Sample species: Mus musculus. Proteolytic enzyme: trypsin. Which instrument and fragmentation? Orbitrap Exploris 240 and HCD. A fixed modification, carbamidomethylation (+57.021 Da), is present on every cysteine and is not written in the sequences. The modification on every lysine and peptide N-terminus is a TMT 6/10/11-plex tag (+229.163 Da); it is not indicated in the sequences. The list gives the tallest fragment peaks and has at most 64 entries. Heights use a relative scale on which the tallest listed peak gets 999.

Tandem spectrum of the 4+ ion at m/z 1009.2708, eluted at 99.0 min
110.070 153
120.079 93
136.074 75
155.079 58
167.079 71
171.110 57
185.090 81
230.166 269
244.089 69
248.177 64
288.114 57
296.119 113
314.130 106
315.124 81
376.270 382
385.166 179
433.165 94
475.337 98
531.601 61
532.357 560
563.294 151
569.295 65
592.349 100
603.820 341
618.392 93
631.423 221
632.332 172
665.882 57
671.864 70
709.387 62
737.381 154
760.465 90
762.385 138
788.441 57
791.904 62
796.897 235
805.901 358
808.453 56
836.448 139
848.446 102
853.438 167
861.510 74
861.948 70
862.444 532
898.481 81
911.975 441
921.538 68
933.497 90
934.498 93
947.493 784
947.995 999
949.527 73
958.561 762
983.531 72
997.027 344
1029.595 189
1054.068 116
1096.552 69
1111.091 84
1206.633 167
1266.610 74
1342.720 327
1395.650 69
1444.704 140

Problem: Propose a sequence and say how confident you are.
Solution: AFN[Deamidated]NKGDGPYSLVAVINSAQDAPSEAPTEVGVK
Assignment confidence: 95%

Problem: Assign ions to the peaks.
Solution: 376.270 (y1 +K); 475.337 (y2 +V); 532.357 (y3 +G); 631.423 (y4 +V); 760.465 (y5 +E); 861.510 (y6 +T); 958.561 (y7 +P); 1029.595 (y8 +A); 1342.720 (y11 +PSE); 671.864 (y11²⁺); 563.294 (b3 +AFN[Deamidated]); 1206.633 (b7); 603.820 (b7²⁺); 632.332 (b8²⁺ +G); 762.385 (b10²⁺ +PY); 805.901 (b11²⁺ +S); 862.444 (b12²⁺ +L); 911.975 (b13²⁺ +V); 947.493 (b14²⁺ +A); 997.027 (b15²⁺ +V); 796.897 (b11-H2O²⁺); 853.438 (b12-H2O²⁺); 155.079 (internal-GP); 167.079 (internal-PS-H2O); 171.110 (internal-VA); 185.090 (internal-PS); 244.089 (internal-QD); 288.114 (internal-SEA); 296.119 (internal-PSE-H2O); 314.130 (internal-PSE); 315.124 (internal-AQD); 385.166 (internal-APSE); 433.165 (internal-DGPY); 120.079 (Imm-F); 136.074 (Imm-Y); 230.166 (intact tag); 947.995 (b14²⁺ M+1)

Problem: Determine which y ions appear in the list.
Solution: y1, y2, y3, y4, y5, y6, y7, y8 and y11.

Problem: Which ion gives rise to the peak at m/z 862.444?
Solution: The ion at m/z 862.444 is b12²⁺, corresponding to the first 12 residues (AFNNKGDGPYSL), charge 2+.

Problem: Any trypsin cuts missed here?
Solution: Total missed: 1 (after K5).

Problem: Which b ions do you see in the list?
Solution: b3, b7, b8, b10, b11, b12, b13, b14 and b15.